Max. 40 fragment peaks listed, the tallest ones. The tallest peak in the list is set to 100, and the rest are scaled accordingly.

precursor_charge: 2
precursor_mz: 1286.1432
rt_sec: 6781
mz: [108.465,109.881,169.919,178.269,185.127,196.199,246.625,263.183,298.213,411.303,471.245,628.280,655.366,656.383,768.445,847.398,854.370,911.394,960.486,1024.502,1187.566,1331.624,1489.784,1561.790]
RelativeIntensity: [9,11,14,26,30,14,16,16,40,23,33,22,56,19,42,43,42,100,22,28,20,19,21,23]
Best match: AILLEDIIEM(+15.99)LNYLGPEGYM(+15.99)NK
Confidence: strong, 90%
Modified residues: oxidation on M10 and oxidation on M20
Elemental formula: C115H183N25O37S2
Explained intensity: 66%
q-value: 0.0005
Observed mass: 2570.272 Da
Fragment ions: 628.280 is y5; 854.370 is y7; 911.394 is y8; 185.127 is b2; 298.213 is b3; 411.303 is b4; 655.366 is b6; 768.445 is b7; 847.398 is y8-CH4SO; 960.486 is y9-CH4SO; 471.245 is LLED internal

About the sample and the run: Sample details: organism: Saccharomyces cerevisiae. Protease: trypsin. The spectra were recorded with HCD fragmentation.